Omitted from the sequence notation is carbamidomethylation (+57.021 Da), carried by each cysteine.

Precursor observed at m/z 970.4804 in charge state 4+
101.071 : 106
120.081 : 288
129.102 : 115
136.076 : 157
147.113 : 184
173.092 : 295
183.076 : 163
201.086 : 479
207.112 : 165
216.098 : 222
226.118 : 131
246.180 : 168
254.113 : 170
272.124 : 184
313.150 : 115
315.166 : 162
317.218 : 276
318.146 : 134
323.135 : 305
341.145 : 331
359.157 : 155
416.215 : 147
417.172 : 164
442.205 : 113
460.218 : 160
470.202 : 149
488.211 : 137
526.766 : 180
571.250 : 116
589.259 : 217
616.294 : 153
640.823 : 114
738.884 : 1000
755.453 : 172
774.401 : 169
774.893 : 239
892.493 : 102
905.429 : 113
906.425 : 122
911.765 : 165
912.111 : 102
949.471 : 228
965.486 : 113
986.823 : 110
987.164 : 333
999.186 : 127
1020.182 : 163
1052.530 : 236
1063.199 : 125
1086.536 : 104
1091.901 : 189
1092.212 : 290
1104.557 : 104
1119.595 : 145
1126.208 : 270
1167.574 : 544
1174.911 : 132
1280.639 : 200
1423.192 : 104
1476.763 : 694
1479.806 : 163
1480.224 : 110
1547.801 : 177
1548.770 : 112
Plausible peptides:
  EAASFTSQVIIM[+15.9949]NHPGQIGNGYAPVLDCHTSHIAVK | 85%
PTMs: oxidation on M12
Mass error: +1.2 ppm
Bonds covered: 13 of 35
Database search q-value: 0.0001
Precursor neutral mass: 3877.892 Da
Order taken from the database: E1-A2, F5-V9, I11-Y22, P24-V25, L26-D27, H29-I33
Explained peaks: y13 2+ at 738.884 | y13 at 1476.763 | b2 at 201.086 | y27 3+ M+1 at 987.164 | b4-H2O at 341.145 | a2 at 173.092 | imm(F) at 120.081 | y3 at 317.218 | y9 at 1052.530 | internal SQ at 216.098 | b6-H2O at 589.259 | y11 at 1280.639 | y1 at 147.113 | b3 at 272.124 | y9 2+ at 526.766 | y14 at 1547.801 | b3-H2O at 254.113 | y14 2+ at 774.401 | y2 at 246.180 | b2-H2O at 183.076 | internal SQV at 315.166 | imm(Y) at 136.076 | b4 at 359.157 | internal TSQV at 416.215 | b5-H2O at 488.211 | y1-H2O at 129.102 | y11 2+ at 640.823 | b17-H2O 2+ at 905.429 | y27 3+ at 986.823 | imm(Q) at 101.071 | y26 2+ at 1423.192 | y8 at 892.493

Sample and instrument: Proteins were digested with trypsin. The instrument in this experiment was Q Exactive.